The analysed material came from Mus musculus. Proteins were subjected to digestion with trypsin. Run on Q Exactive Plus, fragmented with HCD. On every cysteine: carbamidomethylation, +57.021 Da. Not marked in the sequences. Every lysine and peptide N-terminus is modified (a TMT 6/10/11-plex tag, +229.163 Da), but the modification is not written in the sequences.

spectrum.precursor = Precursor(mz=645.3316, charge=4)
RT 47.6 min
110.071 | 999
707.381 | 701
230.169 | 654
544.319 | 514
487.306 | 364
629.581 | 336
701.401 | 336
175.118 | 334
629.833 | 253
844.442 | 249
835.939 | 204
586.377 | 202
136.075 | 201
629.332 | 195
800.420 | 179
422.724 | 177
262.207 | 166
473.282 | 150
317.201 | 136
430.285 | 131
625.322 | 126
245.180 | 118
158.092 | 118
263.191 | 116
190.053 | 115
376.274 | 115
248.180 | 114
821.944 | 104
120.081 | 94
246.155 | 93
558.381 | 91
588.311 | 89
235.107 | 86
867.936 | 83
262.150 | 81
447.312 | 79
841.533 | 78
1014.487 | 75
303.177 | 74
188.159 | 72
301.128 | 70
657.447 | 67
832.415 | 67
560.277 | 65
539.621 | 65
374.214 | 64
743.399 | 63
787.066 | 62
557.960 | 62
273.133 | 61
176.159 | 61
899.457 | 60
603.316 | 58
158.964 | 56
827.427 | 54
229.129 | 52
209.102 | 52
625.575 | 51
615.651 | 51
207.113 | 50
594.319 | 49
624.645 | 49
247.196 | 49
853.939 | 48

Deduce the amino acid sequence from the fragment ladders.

In neutral form, the 4+ precursor at m/z 645.3316 has a mass of 2577.297 Da.

y ladder, read from the C-terminal end, beginning with water plus a proton (19.018):
y1 175.118: +156.100 = R
y2 246.155: +71.037 = A
y3 374.214: +128.059 = Q
y4 473.282: +99.068 = V
y5 544.319: +71.037 = A
y6 707.381: +163.062 = Y
y7 844.442: +137.061 = H
Whole peptide (MH+) minus the last y ion: 1733.86 = a stretch of undetermined residues

b series from the N-terminal end, starting value H+ (1.007):
b1 317.201: +316.194 = S with the terminal +229.16
b2 430.285: +113.084 = L/I
b3 487.306: +57.021 = G
b4 586.377: +99.071 = V
b5 701.401: +115.024 = D

Across the two ladders, b 701.401 to the complement of y 844.442: 1033.47 = a stretch of undetermined residues

Together the steps give SLGVD{1033.47}HYAVQAR, with each open stretch written as its mass. Each L may be isoleucine.

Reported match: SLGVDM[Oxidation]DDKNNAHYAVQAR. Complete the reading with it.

Gap 1033.47 -> M[Oxidation]DDK[TMT6plex]NNA (1033.470)
The peptide's calculated mass is 2577.301 Da.

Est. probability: 99%
Ion assignments: y1 (175.118), y2 (246.155), y3 (374.214), y4 (473.282), y5 (544.319), y6 (707.381), y7 (844.442), y7++ (422.724), b1 (317.201), b2 (430.285), b3 (487.306), b4 (586.377), b5 (701.401), b11++ (832.415), b12++ (867.936), b13+++ (624.645), y1-NH3 (158.092), y2-NH3 (229.129), b8-CH4SO (1014.487), a4 (558.381), prec-CH4SO++++ (629.332), int YA-CO (207.113), int AH (209.102), int YA (235.107), int HY-CO (273.133), int HY (301.128), immonium H (110.071), immonium Y (136.075), intact tag (230.169), prec-CH4SO++++ 13C (629.581), prec-CH4SO++++ 13C2 (629.833)